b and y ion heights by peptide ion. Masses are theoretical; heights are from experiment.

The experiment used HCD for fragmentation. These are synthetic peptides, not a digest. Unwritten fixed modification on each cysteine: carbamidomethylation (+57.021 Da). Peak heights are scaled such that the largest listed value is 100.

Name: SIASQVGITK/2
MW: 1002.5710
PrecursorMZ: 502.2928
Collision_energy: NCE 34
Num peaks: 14
147.113 5 y1+
201.123 53 b2+
248.160 20 y2+
272.160 10 b3+
361.245 7 y3+
366.716 1 y7++
418.266 32 y4+
487.251 1 b5+
517.334 21 y5+
586.320 1 b6+
645.393 7 y6+
732.425 31 y7+
803.462 100 y8+
916.546 1 y9+

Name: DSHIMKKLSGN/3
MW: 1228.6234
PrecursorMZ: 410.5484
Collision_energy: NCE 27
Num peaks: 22
133.061 100 y1+
190.082 13 y2+
203.066 18 b2+
277.114 9 y3+
323.698 6 y6++
340.125 79 b3+
389.218 16 y7++
390.198 9 y4+
420.723 12 b7++
445.760 24 y8++
453.209 58 b4+
477.265 23 b8++
514.289 68 y9++
518.293 34 y5+
520.781 17 b9++
549.292 97 b10++
557.805 46 y10++
584.250 16 b5+
646.388 22 y6+
712.345 4 b6+
777.429 12 y7+
890.513 7 y8+

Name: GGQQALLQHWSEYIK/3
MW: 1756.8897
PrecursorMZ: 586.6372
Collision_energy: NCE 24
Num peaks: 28
115.050 12 b2+
147.113 5 y1+
243.109 22 b3+
260.197 2 y2+
371.167 8 b4+
423.260 2 y3+
442.204 8 b5+
481.740 8 y7++
545.769 10 y8++
552.303 1 y4+
555.289 5 b6+
560.288 1 b10++
602.311 47 y9++
639.335 4 y5+
658.854 55 y10++
668.373 2 b7+
694.372 100 y11++
758.401 73 y12++
796.431 1 b8+
806.399 1 b14++
822.431 7 y13++
825.414 7 y6+
850.941 1 y14++
933.490 1 b9+
962.473 7 y7+
1090.532 2 y8+
1203.616 2 y9+
1387.737 1 y11+

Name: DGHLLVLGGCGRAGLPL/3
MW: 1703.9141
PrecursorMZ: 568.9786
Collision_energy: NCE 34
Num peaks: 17
132.102 19 y1+
212.103 5 b4++
229.155 100 y2+
310.115 38 b3+
342.239 5 y3+
423.199 31 b4+
450.740 2 y9++
536.283 33 b5+
618.319 4 b12++
635.351 31 b6+
682.349 37 b14++
683.420 4 y7+
738.891 20 b15++
748.435 7 b7+
843.451 8 y8+
900.472 3 y9+
957.493 10 y10+

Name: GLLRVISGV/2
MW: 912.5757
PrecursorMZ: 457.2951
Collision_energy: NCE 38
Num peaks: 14
118.086 77 y1+
171.113 14 b2+
175.108 76 y2+
220.653 3 b4++
262.140 16 y3+
284.197 7 b3+
375.224 1 y4+
440.298 100 b4+
539.366 49 b5+
630.393 16 y6+
652.450 24 b6+
739.482 15 b7+
743.477 42 y7+
796.504 25 b8+

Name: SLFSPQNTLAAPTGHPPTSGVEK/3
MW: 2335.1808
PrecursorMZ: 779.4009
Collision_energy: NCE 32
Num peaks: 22
147.113 19 y1+
201.123 70 b2+
276.155 6 y2+
348.192 22 b3+
407.719 21 y8++
435.224 12 b4+
476.248 7 y9++
603.809 38 y12++
639.328 22 y13++
674.846 27 y14++
717.378 14 y7+
731.388 16 y15++
781.912 17 y16++
814.430 100 y8+
838.934 22 y17++
951.489 61 y9+
995.005 22 y20++
1068.540 25 y21++
1206.611 62 y12+
1277.648 27 y13+
1348.686 24 y14+
1461.770 7 y15+

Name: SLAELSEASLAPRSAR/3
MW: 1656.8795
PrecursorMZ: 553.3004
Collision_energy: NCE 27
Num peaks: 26
175.119 1 y1+
201.123 22 b2+
246.156 1 y2+
272.160 8 b3+
293.675 1 y5++
329.193 2 y6++
333.188 1 y3+
385.735 1 y7++
401.203 6 b4+
429.251 2 y8++
464.770 8 y9++
514.287 2 b5+
529.291 10 y10++
572.807 53 y11++
586.342 1 y5+
601.319 1 b6+
629.349 46 y12++
657.379 1 y6+
663.357 1 b13++
693.870 37 y13++
729.389 100 y14++
770.463 1 y7+
785.931 1 y15++
801.399 1 b8+
857.495 1 y8+
928.532 1 y9+

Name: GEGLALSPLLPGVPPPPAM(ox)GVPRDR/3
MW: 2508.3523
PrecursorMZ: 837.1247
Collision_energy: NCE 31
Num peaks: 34
175.119 35 y1+
187.071 21 b2+
244.093 52 b3+
290.146 3 y2+
350.198 1 y6++
357.177 15 b4+
428.214 24 b5+
507.761 2 y9++
541.298 14 b6+
543.300 4 y4+
556.287 7 y10++
604.814 9 y11++
628.330 17 b7+
642.368 3 y5+
653.340 78 y12++
699.390 3 y6+
702.874 2 y13++
725.383 3 b8+
731.385 3 y14++
779.912 100 y15++
836.454 10 y16++
838.467 12 b9+
892.996 4 y17++
941.522 72 y18++
951.551 8 b10+
985.038 41 y19++
1041.580 20 y20++
1077.099 16 y21++
1111.568 2 y10+
1162.151 1 y23++
1204.694 3 b13+
1208.620 2 y11+
1305.673 10 y12+
1558.816 2 y15+

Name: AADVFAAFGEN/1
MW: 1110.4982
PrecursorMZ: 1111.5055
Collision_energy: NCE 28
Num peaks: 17
133.061 8 y1+
143.081 2 b2+
258.108 23 b3+
262.103 7 y2+
319.125 18 y3+
357.177 29 b4+
466.193 39 y4+
504.245 64 b5+
537.230 31 y5+
575.282 100 b6+
608.267 22 y6+
646.320 88 b7+
755.336 12 y7+
793.388 24 b8+
850.409 11 b9+
854.404 1 y8+
979.452 7 b10+

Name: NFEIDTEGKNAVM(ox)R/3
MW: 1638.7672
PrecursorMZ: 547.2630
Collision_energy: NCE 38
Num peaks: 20
175.119 52 y1+
262.119 58 b2+
322.154 25 y2+
367.703 11 y6++
391.161 39 b3+
396.213 42 y7++
421.223 30 y3+
460.735 19 y8++
492.260 45 y4+
511.258 66 y9++
568.772 86 y10++
606.303 100 y5+
625.314 54 y11++
689.835 23 y12++
734.398 17 y6+
763.369 3 y13++
791.419 67 y7+
920.462 25 y8+
1021.510 15 y9+
1136.536 19 y10+